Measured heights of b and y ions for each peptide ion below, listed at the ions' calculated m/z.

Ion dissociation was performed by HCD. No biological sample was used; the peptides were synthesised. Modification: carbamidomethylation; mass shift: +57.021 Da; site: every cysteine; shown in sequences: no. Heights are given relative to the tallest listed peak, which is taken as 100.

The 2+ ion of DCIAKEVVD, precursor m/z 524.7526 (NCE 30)
134.0448		30 y1
233.1132		35 y2
276.0649		74 b2
359.1654		9 b6^2
389.1489		17 b3
408.6996		5 b7^2
460.1860		13 b4
588.2810		3 b5
589.3192		12 y5
660.3563		38 y6
717.3236		50 b6
773.4404		32 y7
816.3920		100 b7
915.4604		11 b8

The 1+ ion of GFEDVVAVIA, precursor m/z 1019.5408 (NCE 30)
205.0972		32 b2
334.1397		30 b3
449.1667		72 b4
548.2351		76 b5
647.3035		36 b6
718.3406		100 b7
817.4091		20 b8

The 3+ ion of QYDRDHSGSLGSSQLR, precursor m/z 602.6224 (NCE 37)
175.1190		16 y1
288.2030		3 y2
408.1752		7 b6^2
416.2616		3 y3
451.6912		5 b7^2
480.2019		6 b8^2
503.2936		8 y4
523.7180		5 b9^2
563.2573		4 b4
564.7914		2 y11^2
590.3256		21 y5
608.7707		1 b11^2
647.3471		100 y6
678.2842		14 b5
700.3555		7 y13^2
757.8690		10 y14^2
760.4312		25 y7
815.3431		5 b6
839.4006		10 y15^2
847.4632		16 y8
904.4847		29 y9
959.3966		1 b8
991.5167		19 y10
1046.4286		1 b9
1243.6025		1 y12

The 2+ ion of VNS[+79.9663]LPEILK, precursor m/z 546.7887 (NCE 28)
147.1128		15 y1
214.1186		28 b2
260.1969		12 y2
300.1918		3 y5^2
373.2809		7 y3
381.1170		9 b3
497.2545		25 y8^2
502.3235		4 y4
599.3763		100 y5
712.4603		17 y6
879.4587		31 y7
993.5016		15 y8

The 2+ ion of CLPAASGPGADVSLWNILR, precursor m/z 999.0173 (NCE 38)
175.1190		38 y1
274.1220		55 b2
288.2030		17 y2
371.1747		25 b3
401.2871		10 y3
442.2119		10 b4
513.2490		6 b5
515.3300		22 y4
670.8697		14 y12^2
699.3804		2 y13^2
701.4093		32 y5
814.4934		18 y6
862.4600		6 y17^2
901.5254		62 y7
1000.5938		100 y8
1115.6207		49 y9
1186.6578		17 y10
1243.6793		22 y11
1340.7321		81 y12
1397.7535		61 y13
1484.7856		56 y14
1555.8228		21 y15
1626.8599		7 y16
1723.9126		14 y17

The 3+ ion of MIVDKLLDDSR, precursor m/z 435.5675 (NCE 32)
175.1190		7 y1
245.1318		17 b2
262.1510		100 y2
344.2002		2 b3
377.1779		24 y3
423.7376		24 y7^2
481.2511		20 y8^2
492.2049		33 y4
522.2757		2 b9^2
530.7853		18 y9^2
587.3273		7 y10^2
605.2889		78 y5
718.3730		60 y6
846.4680		12 y7
961.4949		17 y8
1060.5634		2 y9

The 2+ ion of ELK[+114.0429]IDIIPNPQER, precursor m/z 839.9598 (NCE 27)
175.1190		4 y1
485.2718		26 b3
529.2729		12 y4
598.3559		10 b4
713.3828		3 b5
718.8964		14 y11^2
740.3686		100 y6
775.4385		3 y12^2
826.4669		11 b6
853.4526		33 y7
939.5510		15 b7
966.5367		12 y8
1081.5636		57 y9
1150.6466		3 b9
1194.6477		38 y10
1436.7856		2 y11

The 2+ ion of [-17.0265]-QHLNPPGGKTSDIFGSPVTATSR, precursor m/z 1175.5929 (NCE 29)
175.1190		3 y1
249.0982		7 b2
262.1510		1 y2
362.1823		6 b3
363.1987		2 y3
434.2358		2 y4
476.2252		25 b4
535.2834		4 y5
573.2780		5 b5
727.3522		1 b7
731.4046		11 y7
818.4366		2 y8
840.9312		1 y17^2
875.4581		6 y9
889.4576		4 y18^2
912.4686		2 b9
937.9839		100 y19^2
995.0054		13 y20^2
1022.5266		7 y10
1051.5475		2 y21^2
1135.6106		8 y11
1215.5753		4 b12
1250.6376		2 y12
1328.6593		2 b13
1337.6696		3 y13
1438.7173		6 y14
1475.7278		1 b14
1566.8123		1 y15
1619.7812		2 b16
1623.8336		1 y16
1680.8551		2 y17
1777.9080		7 y18
1874.9607		8 y19